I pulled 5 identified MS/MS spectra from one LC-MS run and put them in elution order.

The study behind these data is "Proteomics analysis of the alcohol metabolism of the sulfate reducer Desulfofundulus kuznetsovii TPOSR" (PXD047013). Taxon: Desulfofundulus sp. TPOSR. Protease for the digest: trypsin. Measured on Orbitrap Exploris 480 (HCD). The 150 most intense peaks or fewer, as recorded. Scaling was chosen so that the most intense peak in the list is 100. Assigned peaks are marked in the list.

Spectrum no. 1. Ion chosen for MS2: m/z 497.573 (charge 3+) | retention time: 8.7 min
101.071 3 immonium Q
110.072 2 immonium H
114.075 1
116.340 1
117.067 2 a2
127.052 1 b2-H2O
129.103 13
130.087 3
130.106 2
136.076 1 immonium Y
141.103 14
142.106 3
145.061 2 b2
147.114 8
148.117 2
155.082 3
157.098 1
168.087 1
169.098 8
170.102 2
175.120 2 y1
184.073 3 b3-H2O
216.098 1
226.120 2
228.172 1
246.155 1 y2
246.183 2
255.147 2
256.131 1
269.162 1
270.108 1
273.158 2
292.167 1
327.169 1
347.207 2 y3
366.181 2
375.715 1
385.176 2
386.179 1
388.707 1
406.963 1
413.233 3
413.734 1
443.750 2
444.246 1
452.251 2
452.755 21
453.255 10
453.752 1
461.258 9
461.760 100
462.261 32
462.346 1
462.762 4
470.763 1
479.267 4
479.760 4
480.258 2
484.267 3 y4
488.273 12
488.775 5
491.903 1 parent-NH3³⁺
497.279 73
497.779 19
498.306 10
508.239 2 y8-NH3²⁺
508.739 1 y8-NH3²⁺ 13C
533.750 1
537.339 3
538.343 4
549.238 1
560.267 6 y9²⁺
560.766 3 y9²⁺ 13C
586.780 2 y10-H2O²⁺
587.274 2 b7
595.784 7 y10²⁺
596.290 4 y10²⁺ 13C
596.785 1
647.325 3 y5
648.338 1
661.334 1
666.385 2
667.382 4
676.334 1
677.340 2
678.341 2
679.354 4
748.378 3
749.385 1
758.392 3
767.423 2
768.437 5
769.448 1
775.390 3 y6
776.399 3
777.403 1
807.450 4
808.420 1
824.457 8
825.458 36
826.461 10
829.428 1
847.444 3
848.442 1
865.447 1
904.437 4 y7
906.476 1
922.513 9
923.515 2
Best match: GSGVASQEQYHTAR (high)
Modifications: none
Bond coverage: 10 of 13

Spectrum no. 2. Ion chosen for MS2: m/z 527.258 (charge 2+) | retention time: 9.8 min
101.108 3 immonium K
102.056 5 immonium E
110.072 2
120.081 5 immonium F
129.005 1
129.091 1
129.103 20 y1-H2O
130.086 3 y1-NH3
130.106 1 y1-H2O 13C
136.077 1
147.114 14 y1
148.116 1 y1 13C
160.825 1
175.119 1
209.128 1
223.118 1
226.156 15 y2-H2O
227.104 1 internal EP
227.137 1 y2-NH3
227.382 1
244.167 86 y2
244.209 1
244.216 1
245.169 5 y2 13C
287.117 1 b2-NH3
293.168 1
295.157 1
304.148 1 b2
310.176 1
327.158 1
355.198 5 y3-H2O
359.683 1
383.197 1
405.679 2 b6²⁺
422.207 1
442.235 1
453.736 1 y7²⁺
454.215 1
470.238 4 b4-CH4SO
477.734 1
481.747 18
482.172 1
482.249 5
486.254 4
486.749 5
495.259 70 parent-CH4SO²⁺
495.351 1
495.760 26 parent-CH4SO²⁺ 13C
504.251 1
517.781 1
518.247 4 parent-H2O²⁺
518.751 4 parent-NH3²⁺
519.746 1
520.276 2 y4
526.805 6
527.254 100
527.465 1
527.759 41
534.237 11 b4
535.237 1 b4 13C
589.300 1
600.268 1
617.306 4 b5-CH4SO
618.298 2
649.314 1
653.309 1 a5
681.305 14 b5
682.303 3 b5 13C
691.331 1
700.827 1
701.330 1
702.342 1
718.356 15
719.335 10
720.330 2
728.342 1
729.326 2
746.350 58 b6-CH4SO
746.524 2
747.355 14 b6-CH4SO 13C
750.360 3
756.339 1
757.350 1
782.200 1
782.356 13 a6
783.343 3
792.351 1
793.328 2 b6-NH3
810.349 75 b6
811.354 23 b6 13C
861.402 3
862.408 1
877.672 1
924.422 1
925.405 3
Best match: M(ox)RTEFEPK (very high)
Modifications: oxidation on M1
Bond coverage: 6 of 7

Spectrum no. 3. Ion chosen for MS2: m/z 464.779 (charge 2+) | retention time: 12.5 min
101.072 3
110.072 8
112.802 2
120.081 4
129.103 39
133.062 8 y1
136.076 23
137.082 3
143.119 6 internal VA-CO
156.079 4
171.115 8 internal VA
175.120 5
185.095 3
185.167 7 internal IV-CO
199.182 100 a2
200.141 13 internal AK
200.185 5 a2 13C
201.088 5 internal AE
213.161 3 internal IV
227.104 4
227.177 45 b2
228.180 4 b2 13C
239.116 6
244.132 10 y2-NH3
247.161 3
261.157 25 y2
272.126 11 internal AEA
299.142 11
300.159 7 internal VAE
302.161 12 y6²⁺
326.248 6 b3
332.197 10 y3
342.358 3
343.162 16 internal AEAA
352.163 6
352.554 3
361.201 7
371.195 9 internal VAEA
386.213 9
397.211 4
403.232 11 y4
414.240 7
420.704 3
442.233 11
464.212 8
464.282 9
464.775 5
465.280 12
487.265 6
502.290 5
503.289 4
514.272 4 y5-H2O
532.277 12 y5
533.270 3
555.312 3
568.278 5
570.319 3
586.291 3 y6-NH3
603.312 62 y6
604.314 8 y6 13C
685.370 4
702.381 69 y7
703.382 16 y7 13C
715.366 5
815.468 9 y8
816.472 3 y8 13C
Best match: IIVAEAAKN (very high)
Modifications: none
Bond coverage: 8 of 8

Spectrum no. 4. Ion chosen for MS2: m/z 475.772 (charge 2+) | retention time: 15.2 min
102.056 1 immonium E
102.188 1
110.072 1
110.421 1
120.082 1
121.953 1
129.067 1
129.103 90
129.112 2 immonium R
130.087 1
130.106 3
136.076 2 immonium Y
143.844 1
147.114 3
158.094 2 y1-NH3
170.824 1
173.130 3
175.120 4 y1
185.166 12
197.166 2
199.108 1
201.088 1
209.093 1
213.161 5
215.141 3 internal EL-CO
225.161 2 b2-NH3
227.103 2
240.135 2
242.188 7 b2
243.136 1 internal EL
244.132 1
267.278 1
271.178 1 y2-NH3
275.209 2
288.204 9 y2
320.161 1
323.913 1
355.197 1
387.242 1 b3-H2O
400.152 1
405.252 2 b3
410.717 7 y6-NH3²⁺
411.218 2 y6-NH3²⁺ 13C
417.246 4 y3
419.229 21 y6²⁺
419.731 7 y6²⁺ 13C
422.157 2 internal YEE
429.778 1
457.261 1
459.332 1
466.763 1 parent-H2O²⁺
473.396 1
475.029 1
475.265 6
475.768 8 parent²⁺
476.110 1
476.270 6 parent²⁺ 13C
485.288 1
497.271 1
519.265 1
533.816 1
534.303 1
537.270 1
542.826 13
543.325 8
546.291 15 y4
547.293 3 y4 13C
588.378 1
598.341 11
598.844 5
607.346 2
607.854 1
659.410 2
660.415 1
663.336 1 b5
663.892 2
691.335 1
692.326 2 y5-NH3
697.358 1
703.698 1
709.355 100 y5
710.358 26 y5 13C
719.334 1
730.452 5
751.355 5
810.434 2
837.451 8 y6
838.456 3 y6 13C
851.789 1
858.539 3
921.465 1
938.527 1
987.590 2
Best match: LKYEELR (very high)
Modifications: none
Bond coverage: 6 of 6

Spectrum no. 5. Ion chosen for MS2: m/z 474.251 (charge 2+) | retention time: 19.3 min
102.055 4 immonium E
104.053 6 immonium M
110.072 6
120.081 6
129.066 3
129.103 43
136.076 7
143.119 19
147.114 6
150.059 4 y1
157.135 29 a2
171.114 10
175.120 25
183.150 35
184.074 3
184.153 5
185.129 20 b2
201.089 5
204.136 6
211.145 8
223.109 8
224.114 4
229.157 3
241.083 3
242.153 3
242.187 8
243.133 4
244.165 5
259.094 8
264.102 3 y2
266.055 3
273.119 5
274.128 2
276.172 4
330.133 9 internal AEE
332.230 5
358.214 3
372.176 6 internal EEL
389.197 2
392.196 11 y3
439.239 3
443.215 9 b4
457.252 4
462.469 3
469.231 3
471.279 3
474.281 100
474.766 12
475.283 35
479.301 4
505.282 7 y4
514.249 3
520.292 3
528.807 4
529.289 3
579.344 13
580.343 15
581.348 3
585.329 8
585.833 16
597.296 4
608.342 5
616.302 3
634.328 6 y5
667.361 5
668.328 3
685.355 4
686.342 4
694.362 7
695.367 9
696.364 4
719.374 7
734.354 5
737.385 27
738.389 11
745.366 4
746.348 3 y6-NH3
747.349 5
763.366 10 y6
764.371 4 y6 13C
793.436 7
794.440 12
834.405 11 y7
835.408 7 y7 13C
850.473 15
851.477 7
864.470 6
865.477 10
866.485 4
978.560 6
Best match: IAEELKNM (very high)
Modifications: none
Bond coverage: 7 of 7